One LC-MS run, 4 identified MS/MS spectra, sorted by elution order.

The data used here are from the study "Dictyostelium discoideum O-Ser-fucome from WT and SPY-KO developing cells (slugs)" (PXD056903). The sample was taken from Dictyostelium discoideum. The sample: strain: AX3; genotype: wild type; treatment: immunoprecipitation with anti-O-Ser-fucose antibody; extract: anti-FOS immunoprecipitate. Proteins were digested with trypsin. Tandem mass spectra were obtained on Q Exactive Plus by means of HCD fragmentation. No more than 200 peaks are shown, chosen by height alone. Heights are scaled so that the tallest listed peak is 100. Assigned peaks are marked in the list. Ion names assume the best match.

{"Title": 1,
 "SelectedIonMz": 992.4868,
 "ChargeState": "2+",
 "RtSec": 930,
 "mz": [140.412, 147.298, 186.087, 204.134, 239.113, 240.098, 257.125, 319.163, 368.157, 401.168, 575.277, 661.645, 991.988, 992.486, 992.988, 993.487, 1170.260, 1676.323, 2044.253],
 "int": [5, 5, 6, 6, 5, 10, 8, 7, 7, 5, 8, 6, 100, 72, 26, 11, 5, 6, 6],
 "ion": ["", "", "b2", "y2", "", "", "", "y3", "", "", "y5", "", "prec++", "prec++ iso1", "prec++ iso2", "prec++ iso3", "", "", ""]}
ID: GQQQQQQQQVQVQQDGK at M+1 - probable
Modifications: none
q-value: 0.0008
From protein: RNA polymerase II degradation factor 1 (DDB_G0270388, Q55BS4)
Species: Dictyostelium discoideum

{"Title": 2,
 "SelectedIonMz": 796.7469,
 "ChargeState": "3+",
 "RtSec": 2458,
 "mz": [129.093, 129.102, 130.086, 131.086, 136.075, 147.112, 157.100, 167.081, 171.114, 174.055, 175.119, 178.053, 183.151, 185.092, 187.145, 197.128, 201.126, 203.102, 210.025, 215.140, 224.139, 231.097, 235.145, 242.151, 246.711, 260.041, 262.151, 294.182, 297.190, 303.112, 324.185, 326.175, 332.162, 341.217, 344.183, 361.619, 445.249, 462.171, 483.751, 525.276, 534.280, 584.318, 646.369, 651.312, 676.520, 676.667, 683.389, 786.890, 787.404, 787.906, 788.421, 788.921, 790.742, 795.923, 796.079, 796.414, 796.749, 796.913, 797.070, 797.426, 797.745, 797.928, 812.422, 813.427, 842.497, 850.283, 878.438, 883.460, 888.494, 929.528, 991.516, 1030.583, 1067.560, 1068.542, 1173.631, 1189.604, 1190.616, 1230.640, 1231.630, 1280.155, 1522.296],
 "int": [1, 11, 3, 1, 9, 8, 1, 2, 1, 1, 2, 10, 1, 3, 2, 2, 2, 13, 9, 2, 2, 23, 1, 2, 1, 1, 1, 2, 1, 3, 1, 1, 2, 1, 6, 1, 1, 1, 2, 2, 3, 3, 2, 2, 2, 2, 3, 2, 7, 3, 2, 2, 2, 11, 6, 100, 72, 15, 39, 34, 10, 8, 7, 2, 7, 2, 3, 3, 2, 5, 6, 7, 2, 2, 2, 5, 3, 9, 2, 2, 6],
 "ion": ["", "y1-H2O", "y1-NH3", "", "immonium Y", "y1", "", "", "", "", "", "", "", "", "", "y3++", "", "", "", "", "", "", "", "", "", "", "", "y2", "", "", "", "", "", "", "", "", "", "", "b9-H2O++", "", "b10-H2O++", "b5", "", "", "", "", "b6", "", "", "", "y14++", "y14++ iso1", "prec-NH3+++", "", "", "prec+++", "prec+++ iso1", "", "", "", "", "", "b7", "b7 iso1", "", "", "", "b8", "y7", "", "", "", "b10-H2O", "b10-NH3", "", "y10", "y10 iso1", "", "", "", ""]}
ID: RIGQEVEATTLGDEFKGYVFK at M+1 - probable
Modifications: none
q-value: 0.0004
From protein: Small ribosomal subunit protein eS6 (rps6, Q54UU3)
Species: Dictyostelium discoideum

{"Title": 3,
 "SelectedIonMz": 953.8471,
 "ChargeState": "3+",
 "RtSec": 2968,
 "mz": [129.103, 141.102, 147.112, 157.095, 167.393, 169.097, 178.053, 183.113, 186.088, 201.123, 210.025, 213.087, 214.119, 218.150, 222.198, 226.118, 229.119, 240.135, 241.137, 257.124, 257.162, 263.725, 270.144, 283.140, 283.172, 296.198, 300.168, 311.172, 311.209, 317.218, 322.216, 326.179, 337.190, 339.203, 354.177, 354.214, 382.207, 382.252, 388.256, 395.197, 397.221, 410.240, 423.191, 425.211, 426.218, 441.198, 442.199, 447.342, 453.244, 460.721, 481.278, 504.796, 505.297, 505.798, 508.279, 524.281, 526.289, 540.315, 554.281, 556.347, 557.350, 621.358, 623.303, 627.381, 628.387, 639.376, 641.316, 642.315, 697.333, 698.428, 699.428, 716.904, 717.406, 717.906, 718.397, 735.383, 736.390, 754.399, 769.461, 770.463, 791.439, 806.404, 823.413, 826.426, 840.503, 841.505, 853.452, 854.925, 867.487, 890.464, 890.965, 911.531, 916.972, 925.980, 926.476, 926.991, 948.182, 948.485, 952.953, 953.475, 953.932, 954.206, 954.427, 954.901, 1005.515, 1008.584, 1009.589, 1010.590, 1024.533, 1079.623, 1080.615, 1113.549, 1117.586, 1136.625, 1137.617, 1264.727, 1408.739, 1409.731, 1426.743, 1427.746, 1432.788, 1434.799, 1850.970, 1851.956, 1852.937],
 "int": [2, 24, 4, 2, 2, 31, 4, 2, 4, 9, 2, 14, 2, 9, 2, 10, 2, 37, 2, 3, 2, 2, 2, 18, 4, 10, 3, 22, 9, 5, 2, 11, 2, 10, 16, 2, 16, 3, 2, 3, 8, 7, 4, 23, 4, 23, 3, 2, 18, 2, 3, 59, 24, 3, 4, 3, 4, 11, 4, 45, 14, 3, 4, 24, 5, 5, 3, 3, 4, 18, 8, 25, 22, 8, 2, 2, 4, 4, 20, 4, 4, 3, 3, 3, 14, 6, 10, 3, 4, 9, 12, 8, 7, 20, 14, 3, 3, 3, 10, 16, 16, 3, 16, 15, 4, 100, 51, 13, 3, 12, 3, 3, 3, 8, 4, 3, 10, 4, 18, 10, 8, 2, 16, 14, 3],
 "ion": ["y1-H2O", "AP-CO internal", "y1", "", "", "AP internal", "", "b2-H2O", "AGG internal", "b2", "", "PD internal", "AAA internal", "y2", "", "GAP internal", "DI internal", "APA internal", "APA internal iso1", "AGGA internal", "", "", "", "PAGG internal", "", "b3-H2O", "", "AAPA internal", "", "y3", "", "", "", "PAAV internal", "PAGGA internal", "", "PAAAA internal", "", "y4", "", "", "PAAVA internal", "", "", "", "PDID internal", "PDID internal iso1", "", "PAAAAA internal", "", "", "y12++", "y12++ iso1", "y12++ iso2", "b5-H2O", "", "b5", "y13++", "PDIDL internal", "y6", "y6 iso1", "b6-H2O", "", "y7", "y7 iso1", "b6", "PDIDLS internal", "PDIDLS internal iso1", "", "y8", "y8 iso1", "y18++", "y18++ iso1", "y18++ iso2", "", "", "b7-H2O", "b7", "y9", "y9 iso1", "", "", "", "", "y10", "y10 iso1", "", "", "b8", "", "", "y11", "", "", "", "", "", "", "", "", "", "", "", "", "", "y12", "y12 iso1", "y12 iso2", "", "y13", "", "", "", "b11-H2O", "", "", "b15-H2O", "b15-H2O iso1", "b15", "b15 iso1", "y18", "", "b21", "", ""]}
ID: LSIPDIDLSSLGSGAPAGGAAPAAAAAPAAVAK at M+1 - secure
Modifications: none
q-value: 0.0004
From protein: Uncharacterized protein (DDB_G0274407, Q86KA1)
Species: Dictyostelium discoideum

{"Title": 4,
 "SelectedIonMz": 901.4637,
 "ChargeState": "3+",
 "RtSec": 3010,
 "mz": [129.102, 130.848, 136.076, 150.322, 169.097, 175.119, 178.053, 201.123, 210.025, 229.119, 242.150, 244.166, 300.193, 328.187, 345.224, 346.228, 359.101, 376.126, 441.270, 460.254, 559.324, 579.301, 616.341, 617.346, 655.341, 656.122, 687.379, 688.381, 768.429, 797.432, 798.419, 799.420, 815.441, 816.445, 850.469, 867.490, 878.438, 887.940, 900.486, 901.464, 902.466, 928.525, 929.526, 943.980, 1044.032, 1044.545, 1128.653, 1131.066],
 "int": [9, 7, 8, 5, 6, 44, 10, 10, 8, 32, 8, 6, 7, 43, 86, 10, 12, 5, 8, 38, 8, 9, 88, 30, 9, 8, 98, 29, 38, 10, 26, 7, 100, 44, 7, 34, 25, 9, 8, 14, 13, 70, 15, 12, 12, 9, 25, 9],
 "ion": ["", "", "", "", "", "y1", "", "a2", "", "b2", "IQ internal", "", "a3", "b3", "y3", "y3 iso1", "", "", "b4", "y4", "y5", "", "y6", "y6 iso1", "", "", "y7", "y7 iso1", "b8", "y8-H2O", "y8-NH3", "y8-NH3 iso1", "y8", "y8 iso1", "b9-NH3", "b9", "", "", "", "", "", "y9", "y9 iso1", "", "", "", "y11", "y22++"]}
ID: IDVIGGNVVTTSQC(+57.02)ESLIQAGVDGLR at M+1 - secure
Modifications: carbamidomethylation on C14
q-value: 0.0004
From protein: Inosine-5'-monophosphate dehydrogenase (impdh, Q54QQ0)
Species: Dictyostelium discoideum